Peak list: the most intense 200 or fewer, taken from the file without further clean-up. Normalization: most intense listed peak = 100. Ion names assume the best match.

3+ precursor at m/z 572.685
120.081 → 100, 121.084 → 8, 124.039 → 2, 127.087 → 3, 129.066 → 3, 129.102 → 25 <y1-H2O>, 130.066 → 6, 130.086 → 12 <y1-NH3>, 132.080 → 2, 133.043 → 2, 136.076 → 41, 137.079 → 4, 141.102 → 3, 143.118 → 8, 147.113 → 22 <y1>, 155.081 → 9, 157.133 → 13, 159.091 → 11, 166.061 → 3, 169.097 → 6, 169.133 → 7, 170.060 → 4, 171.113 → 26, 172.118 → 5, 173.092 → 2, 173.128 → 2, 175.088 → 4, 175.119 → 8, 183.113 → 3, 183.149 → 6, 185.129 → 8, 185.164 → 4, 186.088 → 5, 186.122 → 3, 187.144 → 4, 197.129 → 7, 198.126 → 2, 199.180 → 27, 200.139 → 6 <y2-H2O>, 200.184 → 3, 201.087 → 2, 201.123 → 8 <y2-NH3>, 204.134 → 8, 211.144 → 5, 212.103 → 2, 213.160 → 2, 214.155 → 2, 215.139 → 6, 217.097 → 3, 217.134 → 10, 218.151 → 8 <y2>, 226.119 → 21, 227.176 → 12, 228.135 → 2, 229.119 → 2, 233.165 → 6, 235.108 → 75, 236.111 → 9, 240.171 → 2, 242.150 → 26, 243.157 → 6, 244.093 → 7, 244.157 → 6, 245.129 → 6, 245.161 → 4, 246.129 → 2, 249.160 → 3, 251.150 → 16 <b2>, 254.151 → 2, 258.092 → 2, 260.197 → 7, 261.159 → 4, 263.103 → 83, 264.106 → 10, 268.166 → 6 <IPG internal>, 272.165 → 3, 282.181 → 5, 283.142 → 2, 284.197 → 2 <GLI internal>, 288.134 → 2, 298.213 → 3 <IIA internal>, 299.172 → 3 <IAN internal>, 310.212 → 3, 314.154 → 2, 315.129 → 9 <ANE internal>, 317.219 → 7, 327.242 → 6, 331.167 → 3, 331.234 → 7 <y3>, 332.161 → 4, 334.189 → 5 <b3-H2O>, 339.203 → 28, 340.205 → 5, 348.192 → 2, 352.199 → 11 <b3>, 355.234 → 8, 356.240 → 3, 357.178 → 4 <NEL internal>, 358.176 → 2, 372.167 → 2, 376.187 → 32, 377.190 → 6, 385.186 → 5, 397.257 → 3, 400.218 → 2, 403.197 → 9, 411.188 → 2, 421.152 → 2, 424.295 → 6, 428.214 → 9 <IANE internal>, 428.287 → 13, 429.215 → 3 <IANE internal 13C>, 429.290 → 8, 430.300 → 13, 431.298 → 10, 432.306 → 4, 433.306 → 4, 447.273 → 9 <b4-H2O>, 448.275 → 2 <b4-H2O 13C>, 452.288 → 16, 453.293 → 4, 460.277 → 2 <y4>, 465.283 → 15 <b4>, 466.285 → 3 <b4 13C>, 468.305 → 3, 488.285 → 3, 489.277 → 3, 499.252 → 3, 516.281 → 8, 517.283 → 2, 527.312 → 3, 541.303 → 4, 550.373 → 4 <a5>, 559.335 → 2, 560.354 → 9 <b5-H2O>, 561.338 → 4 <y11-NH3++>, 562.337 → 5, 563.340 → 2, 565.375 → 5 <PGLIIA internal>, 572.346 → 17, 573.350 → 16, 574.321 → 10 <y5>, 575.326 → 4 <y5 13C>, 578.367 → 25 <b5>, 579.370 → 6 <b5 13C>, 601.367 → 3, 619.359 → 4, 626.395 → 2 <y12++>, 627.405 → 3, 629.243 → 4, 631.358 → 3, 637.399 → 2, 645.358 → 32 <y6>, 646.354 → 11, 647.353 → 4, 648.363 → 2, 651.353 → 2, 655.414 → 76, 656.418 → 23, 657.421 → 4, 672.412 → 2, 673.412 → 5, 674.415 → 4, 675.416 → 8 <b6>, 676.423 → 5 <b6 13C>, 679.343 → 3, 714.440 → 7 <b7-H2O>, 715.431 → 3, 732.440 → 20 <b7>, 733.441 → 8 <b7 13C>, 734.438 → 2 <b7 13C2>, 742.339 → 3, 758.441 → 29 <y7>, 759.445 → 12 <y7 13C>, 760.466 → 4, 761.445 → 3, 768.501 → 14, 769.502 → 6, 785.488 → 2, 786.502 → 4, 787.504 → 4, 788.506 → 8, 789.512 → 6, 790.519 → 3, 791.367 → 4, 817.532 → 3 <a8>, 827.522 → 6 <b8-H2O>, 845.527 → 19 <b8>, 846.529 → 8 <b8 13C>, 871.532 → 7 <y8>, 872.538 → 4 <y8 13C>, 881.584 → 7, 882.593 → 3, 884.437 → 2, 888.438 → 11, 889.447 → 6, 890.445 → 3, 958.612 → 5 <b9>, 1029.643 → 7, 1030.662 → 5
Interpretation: LHTIIPGLIIANELAK, probability 0.99
Modifications: none
Explained intensity: 26%
Cleavages seen: 14 of 15
Observed mass: 1715.033 Da
Order taken from the database: L1-H2

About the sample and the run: Cleavage enzyme: trypsin. Recorded with HCD fragmentation (instrument: Q Exactive HF).